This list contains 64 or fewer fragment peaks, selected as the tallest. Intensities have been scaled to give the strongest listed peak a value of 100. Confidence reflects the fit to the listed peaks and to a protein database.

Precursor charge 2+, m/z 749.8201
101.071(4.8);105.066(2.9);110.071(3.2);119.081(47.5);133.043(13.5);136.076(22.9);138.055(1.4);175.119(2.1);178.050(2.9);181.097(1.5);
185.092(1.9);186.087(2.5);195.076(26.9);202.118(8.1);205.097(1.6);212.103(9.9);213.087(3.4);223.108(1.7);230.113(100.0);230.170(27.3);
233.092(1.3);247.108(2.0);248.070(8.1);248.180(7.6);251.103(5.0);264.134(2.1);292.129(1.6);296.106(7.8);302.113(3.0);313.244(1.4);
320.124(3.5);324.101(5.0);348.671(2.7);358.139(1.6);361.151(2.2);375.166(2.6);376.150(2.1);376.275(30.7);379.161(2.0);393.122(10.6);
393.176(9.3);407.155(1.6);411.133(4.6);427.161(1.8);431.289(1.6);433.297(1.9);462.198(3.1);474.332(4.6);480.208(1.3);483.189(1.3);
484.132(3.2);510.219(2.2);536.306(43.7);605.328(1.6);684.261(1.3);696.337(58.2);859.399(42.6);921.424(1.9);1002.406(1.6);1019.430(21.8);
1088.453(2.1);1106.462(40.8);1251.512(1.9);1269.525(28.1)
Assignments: 376.275 -> y(1) +K(tmt); 536.306 -> y(2) +C(cam); 696.337 -> y(3) +C(cam); 859.399 -> y(4) +Y; 1019.430 -> y(5) +C(cam); 510.219 -> y(5)++; 1106.462 -> y(6) +S; 1269.525 -> y(7) +Y; 230.113 -> b(2) +TQ; 393.176 -> b(3) +Y; 480.208 -> b(4) +S; 1002.406 -> y(5)-NH3; 1088.453 -> y(6)-H2O; 1251.512 -> y(7)-H2O; 212.103 -> b(2)-H2O; 213.087 -> b(2)-NH3; 375.166 -> b(3)-H2O; 376.150 -> b(3)-NH3; 462.198 -> b(4)-H2O; 202.118 -> a(2); 223.108 -> internal YS-CO; 233.092 -> internal YS-H2O; 248.070 -> internal SC(cam); 251.103 -> internal YS; 264.134 -> internal QY-CO; 292.129 -> internal QY; 296.106 -> internal C(cam)Y-CO; 324.101 -> internal C(cam)Y; 361.151 -> internal QYS-H2O; 379.161 -> internal QYS; 393.122 -> internal YSC(cam)-H2O; 411.133 -> internal YSC(cam); 484.132 -> internal C(cam)YC(cam); 101.071 -> imm(Q); 133.043 -> imm(C(cam)); 136.076 -> imm(Y); 230.170 -> tag ion
First choice: TQYSC(cam)YC(cam)C(cam)K(tmt) (confidence 99%)
Precursor mass error: +0.2 ppm | From protein: Testin (TES, Q9UGI8)

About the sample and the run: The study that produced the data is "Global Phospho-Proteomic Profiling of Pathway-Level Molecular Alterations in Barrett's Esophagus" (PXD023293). The material is from Homo sapiens. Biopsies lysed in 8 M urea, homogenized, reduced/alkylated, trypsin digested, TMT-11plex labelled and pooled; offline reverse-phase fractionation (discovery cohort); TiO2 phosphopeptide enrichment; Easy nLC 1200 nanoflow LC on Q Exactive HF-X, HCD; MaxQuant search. Experimental condition: material: esophageal biopsy; multiplexed: Barrett's esophagus, paired adjacent normal and non-Barrett's control biopsies. Peptides were generated by digestion with trypsin. The instrument used was Q Exactive HF-X. Processing: isotope clusters collapsed and converted to charge 1; other peaks left as measured.